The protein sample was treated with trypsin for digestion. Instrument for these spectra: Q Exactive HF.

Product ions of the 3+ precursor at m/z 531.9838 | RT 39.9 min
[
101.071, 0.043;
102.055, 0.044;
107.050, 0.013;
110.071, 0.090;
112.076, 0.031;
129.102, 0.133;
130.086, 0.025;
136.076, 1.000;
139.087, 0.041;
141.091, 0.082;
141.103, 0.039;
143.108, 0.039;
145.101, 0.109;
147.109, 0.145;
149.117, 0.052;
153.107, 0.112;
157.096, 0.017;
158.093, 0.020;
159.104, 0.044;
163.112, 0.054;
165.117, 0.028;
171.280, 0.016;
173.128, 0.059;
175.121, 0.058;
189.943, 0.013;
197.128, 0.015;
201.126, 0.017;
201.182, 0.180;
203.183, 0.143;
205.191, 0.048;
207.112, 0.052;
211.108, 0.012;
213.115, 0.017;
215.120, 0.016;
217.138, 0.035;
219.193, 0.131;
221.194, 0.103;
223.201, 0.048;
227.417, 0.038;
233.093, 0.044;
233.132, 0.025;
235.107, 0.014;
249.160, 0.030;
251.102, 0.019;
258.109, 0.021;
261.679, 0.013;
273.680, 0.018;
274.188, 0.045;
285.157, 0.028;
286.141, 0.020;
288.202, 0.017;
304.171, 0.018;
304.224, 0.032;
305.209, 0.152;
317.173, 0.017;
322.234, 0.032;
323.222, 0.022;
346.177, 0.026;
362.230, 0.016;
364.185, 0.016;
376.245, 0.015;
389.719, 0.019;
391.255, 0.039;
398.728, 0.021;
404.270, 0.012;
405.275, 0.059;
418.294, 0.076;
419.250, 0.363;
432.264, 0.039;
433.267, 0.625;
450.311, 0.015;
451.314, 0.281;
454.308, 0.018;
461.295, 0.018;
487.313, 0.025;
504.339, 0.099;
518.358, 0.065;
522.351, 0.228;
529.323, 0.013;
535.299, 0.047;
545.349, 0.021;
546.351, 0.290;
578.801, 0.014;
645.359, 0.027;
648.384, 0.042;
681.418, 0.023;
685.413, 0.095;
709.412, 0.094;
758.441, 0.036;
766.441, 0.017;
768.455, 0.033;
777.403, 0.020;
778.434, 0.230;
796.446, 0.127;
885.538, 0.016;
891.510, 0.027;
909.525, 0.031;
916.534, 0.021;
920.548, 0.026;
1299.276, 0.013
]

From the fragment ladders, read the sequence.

The neutral mass calculated from the precursor m/z 531.9838 and charge 3+ is 1592.930 Da.

y series (read from the C-terminus; start 19.018, water plus a proton):
y1 451.314: +432.296 = K(+304.21)
y2 522.351: +71.037 = A
y3 685.413: +163.062 = Y
Last y -> MH+ (whole peptide): 908.52 = unidentified residues

Start at 1.007 (a proton) and follow the b series from the N-terminus:
b1 433.267: +432.260 = Q with the terminal +304.21
b2 546.351: +113.084 = L/I
b3 709.412: +163.061 = Y
b4 796.446: +87.034 = S
b5 909.525: +113.079 = L/I
Subtracting water and the last b ion from MH+: 666.40 = unidentified residues

So the match is (itraq8)-QLYSIYAK(itraq8), and its mass works out to 1592.939 Da. The mass differences alone cannot distinguish L from I.

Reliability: 99%
Identified fragments:
- 101.071: imm(Q)
- 136.076: imm(Y)
- 207.112: int(YA-CO)
- 235.107: int(YA)
- 251.102: int(YS)
- 261.679: y2 2+
- 305.209: cleaved tag
- 364.185: int(LYS)
- 405.275: a1
- 433.267: b1
- 451.314: y1
- 504.339: y2-H2O
- 518.358: a2
- 522.351: y2
- 529.323: b2-NH3
- 546.351: b2
- 681.418: a3
- 685.413: y3
- 709.412: b3
- 778.434: b4-H2O
- 796.446: b4
- 891.510: b5-H2O
- 909.525: b5